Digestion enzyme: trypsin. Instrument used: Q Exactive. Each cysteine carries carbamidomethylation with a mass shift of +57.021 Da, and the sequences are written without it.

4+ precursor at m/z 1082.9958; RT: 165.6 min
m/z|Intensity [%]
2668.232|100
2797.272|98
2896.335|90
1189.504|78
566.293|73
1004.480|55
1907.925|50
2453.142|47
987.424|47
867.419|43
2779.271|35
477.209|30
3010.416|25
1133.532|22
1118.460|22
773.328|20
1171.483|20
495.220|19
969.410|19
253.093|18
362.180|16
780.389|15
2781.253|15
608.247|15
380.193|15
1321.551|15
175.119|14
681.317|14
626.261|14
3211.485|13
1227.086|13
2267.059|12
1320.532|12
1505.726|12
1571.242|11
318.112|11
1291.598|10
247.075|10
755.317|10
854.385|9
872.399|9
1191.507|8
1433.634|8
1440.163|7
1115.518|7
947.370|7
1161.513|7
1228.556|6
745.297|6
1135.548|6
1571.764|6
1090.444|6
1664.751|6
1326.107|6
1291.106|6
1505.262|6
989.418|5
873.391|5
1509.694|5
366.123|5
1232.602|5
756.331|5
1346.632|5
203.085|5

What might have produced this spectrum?
ELHDMFVDMAMLVESQGEMIDRIEYNVEHSVDYVER, probability 0.99

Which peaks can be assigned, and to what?
2668.23 (y22); 2797.27 (y23); 2896.34 (y24); 1189.50 (b10); 566.29 (y4); 1004.48 (y8); 1907.93 (y15); 2453.14 (y20); 987.42 (b8); 867.42 (y7); 2779.27 (y23-H2O); 477.21 (b4-H2O); 1133.53 (y9); 1118.46 (b9); 773.33 (b6); 1171.48 (b10-H2O); 495.22 (b4); 969.41 (b8-H2O); 253.09 (int(HD)); 362.18 (b3-H2O); 780.39 (y6); 608.25 (b5-H2O); 380.19 (b3); 175.12 (y1); 681.32 (y5); 626.26 (b5); 3211.49 (y27); 1227.09 (y20++); 2267.06 (y18); 1320.53 (b11); 318.11 (int(DMA)); 1291.60 (y21++ isotope); 247.08 (int(DM)); 755.32 (b6-H2O); 854.39 (b7-H2O); 872.40 (b7); 1433.63 (b12); 1440.16 (y24-NH3++); 1115.52 (y9-H2O); 1161.51 (a10); 1326.11 (y22-NH3++); 1291.11 (y21++); 1509.69 (y12); 1232.60 (y10); 1346.63 (y11); 203.09 (int(MA))

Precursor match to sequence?
That is an error of +0.2 ppm, since the calculated m/z is 1082.9956.

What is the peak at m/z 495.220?
For m/z 495.220, the assignment is b4: the first 4 residues (ELHD), charge 1+.